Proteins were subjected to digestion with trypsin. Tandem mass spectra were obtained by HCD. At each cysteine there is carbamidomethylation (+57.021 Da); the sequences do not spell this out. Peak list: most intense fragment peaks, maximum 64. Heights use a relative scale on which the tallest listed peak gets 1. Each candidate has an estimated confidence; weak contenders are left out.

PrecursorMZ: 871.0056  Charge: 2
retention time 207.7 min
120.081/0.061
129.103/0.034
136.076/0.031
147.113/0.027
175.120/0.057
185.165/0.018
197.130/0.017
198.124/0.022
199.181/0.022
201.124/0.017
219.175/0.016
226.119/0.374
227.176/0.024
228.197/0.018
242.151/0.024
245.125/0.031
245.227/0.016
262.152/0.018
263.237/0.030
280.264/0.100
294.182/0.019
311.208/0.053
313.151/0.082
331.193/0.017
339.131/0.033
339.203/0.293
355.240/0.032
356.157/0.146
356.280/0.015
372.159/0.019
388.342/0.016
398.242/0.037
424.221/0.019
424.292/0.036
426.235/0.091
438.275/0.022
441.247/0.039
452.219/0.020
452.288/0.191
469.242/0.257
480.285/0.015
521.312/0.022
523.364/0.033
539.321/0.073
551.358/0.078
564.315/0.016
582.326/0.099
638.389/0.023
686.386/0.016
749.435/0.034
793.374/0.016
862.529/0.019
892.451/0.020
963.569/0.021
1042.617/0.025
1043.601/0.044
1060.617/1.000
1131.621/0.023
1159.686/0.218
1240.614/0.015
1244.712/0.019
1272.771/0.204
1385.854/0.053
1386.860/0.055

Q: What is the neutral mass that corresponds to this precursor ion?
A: The calculation (m/z − 1.00728) × 2 returns 1739.997 Da.

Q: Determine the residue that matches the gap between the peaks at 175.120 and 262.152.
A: Taking the difference yields 87.032, in agreement with serine (S), residue mass 87.032.

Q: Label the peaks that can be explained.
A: 120.081 (immonium F); 175.120 (y1); 197.130 (internal-VP); 198.124 (internal-PQ-CO); 199.181 (internal-IL-CO); 201.124 (internal-LS); 226.119 (internal-PQ); 227.176 (internal-IL); 242.151 (internal-QI); 245.125 (y2-NH3); 262.152 (y2); 339.131 (b3-NH3); 339.203 (internal-PQI); 356.157 (b3); 441.247 (a4); 452.219 (b4-NH3); 452.288 (internal-PQIL); 469.242 (b4); 551.358 (internal-PQILV); 564.315 (b5-H2O); 582.326 (b5); 686.386 (internal-PTLFNL); 749.435 (y6); 963.569 (y8); 1043.601 (y9-NH3); 1060.617 (y9); 1159.686 (y10); 1272.771 (y11); 1385.854 (y12); 1386.860 (y12 M+1)

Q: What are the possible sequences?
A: (carb)-SPQILVPTLFNLLSR
Certainty: almost certain

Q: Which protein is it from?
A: HEAT repeat-containing protein 1 (HEATR1, Q9H583), residues 1222 to 1236.

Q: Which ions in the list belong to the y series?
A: y1, y2, y6, y8, y9, y10, y11 and y12.

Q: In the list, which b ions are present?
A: b3, b4 and b5.

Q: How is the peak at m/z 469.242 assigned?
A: Assignment for m/z 469.242: b4, i.e. the first 4 residues (SPQI), charge 1+.